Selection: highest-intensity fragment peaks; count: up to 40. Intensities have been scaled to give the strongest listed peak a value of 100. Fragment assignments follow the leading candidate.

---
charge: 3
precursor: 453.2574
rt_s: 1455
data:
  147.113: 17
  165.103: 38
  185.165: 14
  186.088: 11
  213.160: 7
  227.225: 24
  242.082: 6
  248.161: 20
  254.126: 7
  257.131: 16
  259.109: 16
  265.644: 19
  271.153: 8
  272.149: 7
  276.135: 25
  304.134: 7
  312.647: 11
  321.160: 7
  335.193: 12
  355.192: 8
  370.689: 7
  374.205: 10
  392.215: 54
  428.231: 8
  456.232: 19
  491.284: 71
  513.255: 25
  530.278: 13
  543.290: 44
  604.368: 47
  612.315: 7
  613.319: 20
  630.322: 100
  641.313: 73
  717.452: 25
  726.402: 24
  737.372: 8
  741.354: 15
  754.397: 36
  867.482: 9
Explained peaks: y1 at 147.113, y2 at 248.161, y3 at 335.193, y4 at 392.215, y5 at 491.284, y6 at 604.368, y7 at 717.452, b2 at 271.153, b4 at 456.232, b5 at 513.255, b5(2+) at 257.131, b6 at 641.313, b6(2+) at 321.160, b7 at 754.397, b8 at 867.482, y4-H2O at 374.205, b2-NH3 at 254.126, b6-NH3(2+) at 312.647, b7-NH3 at 737.372, a6 at 613.319, a7 at 726.402, int LV-CO at 185.165, int GQ at 186.088, int LV at 213.160
Proposed sequence: NRGQGQLLVGSTK
Match probability: 99%
Molecular formula: C56H100N20O19 | Theoretical neutral mass: 1356.7474 Da | Explained intensity: 61% | Source protein: Zgc:55673 protein (lsm14b, A8E580) | Position in protein: 228-240

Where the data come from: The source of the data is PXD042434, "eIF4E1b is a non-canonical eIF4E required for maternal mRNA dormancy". The sample was prepared from Danio rerio. Protein cleavage by trypsin. Fragmentation method: HCD.